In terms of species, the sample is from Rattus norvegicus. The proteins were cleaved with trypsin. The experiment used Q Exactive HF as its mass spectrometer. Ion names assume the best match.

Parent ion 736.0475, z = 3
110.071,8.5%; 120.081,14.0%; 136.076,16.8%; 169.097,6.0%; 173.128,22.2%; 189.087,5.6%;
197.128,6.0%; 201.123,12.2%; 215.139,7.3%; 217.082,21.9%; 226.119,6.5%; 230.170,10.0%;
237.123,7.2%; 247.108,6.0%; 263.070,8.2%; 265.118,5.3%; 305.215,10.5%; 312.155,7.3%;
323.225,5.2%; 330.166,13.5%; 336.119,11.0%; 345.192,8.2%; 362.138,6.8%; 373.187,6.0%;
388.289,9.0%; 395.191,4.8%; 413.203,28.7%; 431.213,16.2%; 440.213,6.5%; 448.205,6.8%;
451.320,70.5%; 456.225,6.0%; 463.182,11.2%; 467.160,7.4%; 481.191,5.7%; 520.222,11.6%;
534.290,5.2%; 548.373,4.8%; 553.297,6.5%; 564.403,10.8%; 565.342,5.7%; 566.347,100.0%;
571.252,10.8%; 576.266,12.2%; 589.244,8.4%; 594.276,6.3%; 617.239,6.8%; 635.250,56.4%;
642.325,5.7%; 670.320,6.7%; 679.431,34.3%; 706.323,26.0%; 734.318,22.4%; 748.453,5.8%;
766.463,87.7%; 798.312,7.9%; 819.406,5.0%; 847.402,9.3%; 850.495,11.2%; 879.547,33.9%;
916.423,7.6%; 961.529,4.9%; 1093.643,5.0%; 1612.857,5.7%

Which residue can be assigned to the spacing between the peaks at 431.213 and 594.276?
For a gap of 163.063, the match is tyrosine (Y), with residue mass 163.063.

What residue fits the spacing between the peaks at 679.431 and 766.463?
A gap of 87.032 fits serine (S), residue mass 87.032.

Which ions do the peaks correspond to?
451.32 y_1 +K[TMTpro], 566.35 y_2 +D, 679.43 y_3 +I, 766.46 y_4 +S, 879.55 y_5 +I, 1093.64 y_7 +DV, 1612.86 y_12, 217.08 b_2 +TD, 330.17 b_3 +I, 431.21 b_4 +T, 594.28 b_5 +Y, 748.45 y_4-H2O, 312.16 b_3-H2O, 413.20 b_4-H2O, 576.27 b_5-H2O, 189.09 a_2, 169.10 PA internal, 173.13 IS-CO internal, 197.13 IT-H2O internal, 201.12 IS internal, 215.14 IT internal, 226.12 PAG internal, 237.12 TY-CO internal, 247.11 TY-H2O internal, 263.07 M[Oxidation]D internal, 265.12 TY internal, 362.14 M[Oxidation]DV internal, 373.19 PAGF internal, 467.16 GFM[Oxidation]D internal, 520.22 PAGFM[Oxidation] internal, 635.25 PAGFM[Oxidation]D internal, 120.08 Imm-F, 136.08 Imm-Y, 305.22 whole tag

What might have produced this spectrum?
TDITYPAGFM[Oxidation]DVISIDK[TMTpro] - probable, 85% or TDITYP[Oxidation]AGFMDVISIDK[TMTpro] - unlikely, 15%